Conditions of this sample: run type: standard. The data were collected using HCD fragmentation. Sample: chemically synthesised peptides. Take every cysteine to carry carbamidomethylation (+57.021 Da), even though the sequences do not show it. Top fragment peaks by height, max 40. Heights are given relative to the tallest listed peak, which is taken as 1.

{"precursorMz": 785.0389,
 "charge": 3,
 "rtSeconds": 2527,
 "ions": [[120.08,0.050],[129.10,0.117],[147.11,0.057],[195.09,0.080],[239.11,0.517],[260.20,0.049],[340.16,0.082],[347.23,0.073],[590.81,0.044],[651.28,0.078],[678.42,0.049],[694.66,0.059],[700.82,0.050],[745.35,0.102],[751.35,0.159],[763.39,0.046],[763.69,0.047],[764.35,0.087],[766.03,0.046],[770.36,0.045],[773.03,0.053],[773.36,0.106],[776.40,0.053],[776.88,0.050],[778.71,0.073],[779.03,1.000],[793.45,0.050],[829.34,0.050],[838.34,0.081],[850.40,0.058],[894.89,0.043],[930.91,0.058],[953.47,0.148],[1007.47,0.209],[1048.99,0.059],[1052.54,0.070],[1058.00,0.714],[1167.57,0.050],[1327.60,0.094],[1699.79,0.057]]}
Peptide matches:
1. THTGEKPFQCDVCDLAFSLK 99%
Chemical formula: C102H157N27O33S2 | Theoretical neutral mass: 2352.0879 Da | Matched intensity: 81% | Order taken from the database: G4-K6, P7-Q9, A16-F17
Ions assigned:
- immonium F, 120.08
- y1-H2O, 129.10
- y1, 147.11
- b2, 239.11
- y2, 260.20
- b3, 340.16
- y3, 347.23
- b11²⁺, 651.28
- y6, 678.42
- b12²⁺, 700.82
- y19³⁺, 751.35
- precursor-H2O³⁺, 779.03
- y7, 793.45
- b14-H2O²⁺, 829.34
- b14²⁺, 838.34
- y14²⁺, 850.40
- b15²⁺, 894.89
- y8, 953.47
- y17²⁺, 1007.47
- y18-H2O²⁺, 1048.99
- y9, 1052.54
- y18²⁺, 1058.00
- y10, 1167.57
- y11, 1327.60
- y14, 1699.79